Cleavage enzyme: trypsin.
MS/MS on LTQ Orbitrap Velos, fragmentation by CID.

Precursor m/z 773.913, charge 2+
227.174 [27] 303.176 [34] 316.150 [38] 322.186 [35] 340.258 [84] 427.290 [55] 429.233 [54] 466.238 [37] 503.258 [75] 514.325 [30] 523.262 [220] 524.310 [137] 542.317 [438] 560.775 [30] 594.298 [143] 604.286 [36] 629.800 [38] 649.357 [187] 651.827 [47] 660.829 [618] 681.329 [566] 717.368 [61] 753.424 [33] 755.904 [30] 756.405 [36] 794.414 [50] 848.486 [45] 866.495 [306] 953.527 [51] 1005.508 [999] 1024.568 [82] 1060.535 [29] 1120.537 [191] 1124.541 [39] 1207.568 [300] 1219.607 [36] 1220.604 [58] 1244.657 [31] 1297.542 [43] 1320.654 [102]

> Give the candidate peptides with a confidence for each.
ILLSDPNISAGYQR
Match confidence: high

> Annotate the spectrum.
227.174 = b2; 303.176 = y2; 316.150 = int. LSD; 340.258 = b3; 427.290 = b4; 429.233 = int. LLSD; 466.238 = y3; 503.258 = y9^2; 514.325 = a5; 523.262 = y4; 524.310 = b5-18; 542.317 = b5; 560.775 = y10^2; 594.298 = y5; 604.286 = y11^2; 651.827 = y12-18^2; 660.829 = y12^2; 681.329 = y6; 717.368 = y13^2; 794.414 = y7; 848.486 = b8-18; 866.495 = b8; 953.527 = b9; 1005.508 = y9; 1024.568 = b10; 1120.537 = y10; 1207.568 = y11; 1244.657 = b12; 1320.654 = y12